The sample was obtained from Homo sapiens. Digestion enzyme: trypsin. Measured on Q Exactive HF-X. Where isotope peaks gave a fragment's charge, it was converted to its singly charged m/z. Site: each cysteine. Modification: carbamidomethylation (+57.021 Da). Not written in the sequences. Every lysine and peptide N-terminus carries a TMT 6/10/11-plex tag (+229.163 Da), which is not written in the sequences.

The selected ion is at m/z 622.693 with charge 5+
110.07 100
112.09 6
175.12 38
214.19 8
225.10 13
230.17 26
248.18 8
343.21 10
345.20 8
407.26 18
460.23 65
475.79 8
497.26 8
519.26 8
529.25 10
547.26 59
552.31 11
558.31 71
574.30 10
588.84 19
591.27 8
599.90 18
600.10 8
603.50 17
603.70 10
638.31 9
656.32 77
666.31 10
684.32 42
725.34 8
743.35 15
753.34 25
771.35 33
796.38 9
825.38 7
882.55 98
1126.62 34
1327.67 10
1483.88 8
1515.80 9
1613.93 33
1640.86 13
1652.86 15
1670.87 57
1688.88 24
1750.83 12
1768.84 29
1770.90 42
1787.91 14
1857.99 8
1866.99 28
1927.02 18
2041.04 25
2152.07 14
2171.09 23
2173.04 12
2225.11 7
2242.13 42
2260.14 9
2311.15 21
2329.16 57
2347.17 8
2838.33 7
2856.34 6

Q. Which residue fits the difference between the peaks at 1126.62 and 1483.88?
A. The gap is 357.26, which matches lysine (K) with a TMT 6/10/11-plex tag, residue mass 357.26.

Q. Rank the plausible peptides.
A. DDSHSAEDS[Phospho]EDEKEDHKNVR
ID confidence: 0.98

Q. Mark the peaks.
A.
175.12 → y1
882.55 → y5
1126.62 → y7
1483.88 → y8
345.20 → b1
460.23 → b2
547.26 → b3
684.32 → b4
771.35 → b5
2041.04 → y13-H3PO4
529.25 → b3-H2O
666.31 → b4-H2O
753.34 → b5-H2O
519.26 → a3
656.32 → a4
743.35 → a5
110.07 → imm(H)
112.09 → imm(R-NH3)
230.17 → cleaved tag

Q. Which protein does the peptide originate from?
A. Nuclear ubiquitous casein and cyclin-dependent kinase substrate 1 (NUCKS1, Q9H1E3), residues 71 to 90.

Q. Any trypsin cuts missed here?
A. Yes: after K13 and K17 (2 in all).

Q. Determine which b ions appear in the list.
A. b1, b2, b3, b4 and b5.

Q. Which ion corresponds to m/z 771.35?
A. The ion at m/z 771.35 is b5, corresponding to the first 5 residues (DDSHS), charge 1+.